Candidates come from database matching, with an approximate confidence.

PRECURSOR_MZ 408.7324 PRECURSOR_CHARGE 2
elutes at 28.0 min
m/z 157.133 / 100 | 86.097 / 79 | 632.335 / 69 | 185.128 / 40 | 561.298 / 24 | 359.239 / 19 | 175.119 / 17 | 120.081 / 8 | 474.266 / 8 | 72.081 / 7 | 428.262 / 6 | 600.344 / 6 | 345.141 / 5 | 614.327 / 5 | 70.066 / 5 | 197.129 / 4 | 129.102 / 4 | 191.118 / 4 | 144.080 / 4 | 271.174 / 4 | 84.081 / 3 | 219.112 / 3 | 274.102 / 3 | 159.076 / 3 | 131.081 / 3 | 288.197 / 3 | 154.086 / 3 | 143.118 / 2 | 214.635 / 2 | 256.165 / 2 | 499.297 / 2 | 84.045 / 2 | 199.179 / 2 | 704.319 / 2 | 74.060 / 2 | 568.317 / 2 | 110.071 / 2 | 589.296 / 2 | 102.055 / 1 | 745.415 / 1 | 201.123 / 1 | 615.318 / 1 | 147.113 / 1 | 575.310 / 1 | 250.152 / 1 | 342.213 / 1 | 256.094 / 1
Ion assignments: immonium L/I 86.10, AS-28 internal 131.08, a_2 157.13, AS internal 159.08, y_1 175.12, b_2 185.13, ASD-18 internal 256.09, b_3 256.17, y_2-17 271.17, ASD internal 274.10, y_3-17 342.21, ASDA internal 345.14, y_3 359.24, y_4 474.27, y_5 561.30, y_6-18 614.33, y_6 632.34, y_7 745.42
Best candidate: ALASDAIR 0.99
Elemental formula: C34H61N11O12 | Intensity explained: 81% | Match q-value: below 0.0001

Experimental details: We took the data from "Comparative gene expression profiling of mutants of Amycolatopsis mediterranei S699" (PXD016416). Sample origin: Amycolatopsis mediterranei S699. The sample: material: cells. The proteins were cleaved with trypsin. Mass spectrometer: Q Exactive.